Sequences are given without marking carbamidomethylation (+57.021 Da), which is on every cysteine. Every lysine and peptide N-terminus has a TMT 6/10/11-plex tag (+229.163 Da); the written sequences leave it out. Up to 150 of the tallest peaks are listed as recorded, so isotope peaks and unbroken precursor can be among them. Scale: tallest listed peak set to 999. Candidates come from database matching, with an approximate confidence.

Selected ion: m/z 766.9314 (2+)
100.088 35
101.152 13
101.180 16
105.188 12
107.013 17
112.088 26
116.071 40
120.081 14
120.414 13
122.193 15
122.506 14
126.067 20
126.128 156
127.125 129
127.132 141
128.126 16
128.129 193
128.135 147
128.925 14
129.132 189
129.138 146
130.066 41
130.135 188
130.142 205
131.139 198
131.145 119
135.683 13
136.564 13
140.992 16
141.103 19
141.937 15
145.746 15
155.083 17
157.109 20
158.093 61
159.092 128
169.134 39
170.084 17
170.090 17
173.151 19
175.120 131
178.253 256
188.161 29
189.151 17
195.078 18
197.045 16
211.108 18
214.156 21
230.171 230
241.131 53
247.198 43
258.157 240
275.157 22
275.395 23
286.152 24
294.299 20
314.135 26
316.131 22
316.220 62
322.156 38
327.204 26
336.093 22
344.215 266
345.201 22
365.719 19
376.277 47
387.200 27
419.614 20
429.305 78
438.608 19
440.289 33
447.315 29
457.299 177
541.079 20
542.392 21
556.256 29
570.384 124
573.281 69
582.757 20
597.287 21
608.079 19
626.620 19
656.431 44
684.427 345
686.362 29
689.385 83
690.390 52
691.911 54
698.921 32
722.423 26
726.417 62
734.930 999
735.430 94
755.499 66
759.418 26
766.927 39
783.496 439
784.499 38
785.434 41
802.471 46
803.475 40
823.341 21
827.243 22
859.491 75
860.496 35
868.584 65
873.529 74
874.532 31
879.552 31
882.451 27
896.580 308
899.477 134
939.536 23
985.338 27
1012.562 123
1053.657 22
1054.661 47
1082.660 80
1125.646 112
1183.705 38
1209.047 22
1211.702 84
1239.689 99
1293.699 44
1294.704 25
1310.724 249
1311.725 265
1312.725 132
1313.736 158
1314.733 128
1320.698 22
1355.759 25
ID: NLLNVIWEM[Oxidation]R - 0.99
Modified residues: oxidation on M9
Calculated mass: 1531.8384 Da
Matched intensity: 67%
Bonds covered: 9 of 9
Explained peaks:
175.12: y1
322.16: y2
344.22: b1
457.30: b2
570.38: b3
684.43: b4
783.50: b5
896.58: b6
1082.66: b7
1211.70: b8
157.11: y1-H2O
158.09: y1-NH3
258.16: y2-CH4SO
387.20: y3-CH4SO
573.28: y4-CH4SO
686.36: y5-CH4SO
785.43: y6-CH4SO
899.48: y7-CH4SO
1012.56: y8-CH4SO
1125.65: y9-CH4SO
879.55: b6-NH3
316.22: a1
429.31: a2
542.39: a3
656.43: a4
755.50: a5
868.58: a6
1054.66: a7
1183.71: a8
734.93: precursor-CH4SO++
766.93: precursor++
327.20: int(LNV)
440.29: int(LLNV)
112.09: Imm-R-NH3
159.09: Imm-W
230.17: intact tag
126.13: reporter ion
127.13: reporter ion
127.13: reporter ion
128.13: reporter ion
128.13: reporter ion
128.14: reporter ion
129.13: reporter ion
129.14: reporter ion
130.14: reporter ion
130.14: reporter ion
131.14: reporter ion
131.15: reporter ion
735.43: precursor-CH4SO++ isotope
784.50: b5 isotope

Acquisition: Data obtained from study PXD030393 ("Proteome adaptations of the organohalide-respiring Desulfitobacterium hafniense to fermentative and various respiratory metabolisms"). Origin (species): Desulfitobacterium hafniense DCB-2. Sample details: strain: DCB-2; material: cells; extract: OFF-Gel peptide fraction; fraction: 07. The enzyme used for digestion was trypsin. Run on Orbitrap Fusion Lumos, fragmented with HCD.